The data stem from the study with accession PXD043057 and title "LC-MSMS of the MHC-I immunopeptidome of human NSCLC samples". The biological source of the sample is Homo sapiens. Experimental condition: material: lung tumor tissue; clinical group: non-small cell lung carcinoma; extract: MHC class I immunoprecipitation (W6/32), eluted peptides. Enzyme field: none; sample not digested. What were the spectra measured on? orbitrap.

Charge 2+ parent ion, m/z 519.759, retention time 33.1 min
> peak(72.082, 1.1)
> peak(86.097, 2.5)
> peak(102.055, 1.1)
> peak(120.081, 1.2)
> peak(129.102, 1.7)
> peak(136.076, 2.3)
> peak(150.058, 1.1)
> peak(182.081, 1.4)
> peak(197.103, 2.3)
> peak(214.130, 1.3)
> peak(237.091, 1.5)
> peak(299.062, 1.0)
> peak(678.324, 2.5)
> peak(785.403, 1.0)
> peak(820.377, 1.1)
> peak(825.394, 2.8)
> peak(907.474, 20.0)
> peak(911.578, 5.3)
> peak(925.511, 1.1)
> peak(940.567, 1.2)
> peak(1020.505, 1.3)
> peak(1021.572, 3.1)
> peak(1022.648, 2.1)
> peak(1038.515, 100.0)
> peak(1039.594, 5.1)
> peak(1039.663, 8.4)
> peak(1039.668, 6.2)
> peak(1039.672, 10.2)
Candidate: GRFPRSTSM (0.90)
Modifications: none
Formula: C43H71N15O13S
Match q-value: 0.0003
Protein: SH3 and multiple ankyrin repeat domains protein 3 (SHANK3, Q9BYB0)
Species: Homo sapiens
Interpreted peaks: 150.058 = y1, 237.091 = y2, 678.324 = y6, 825.394 = y7, 214.130 = b2, 197.103 = b2-NH3, 785.403 = b7-NH3, 1038.515 = precursor, 120.081 = immonium F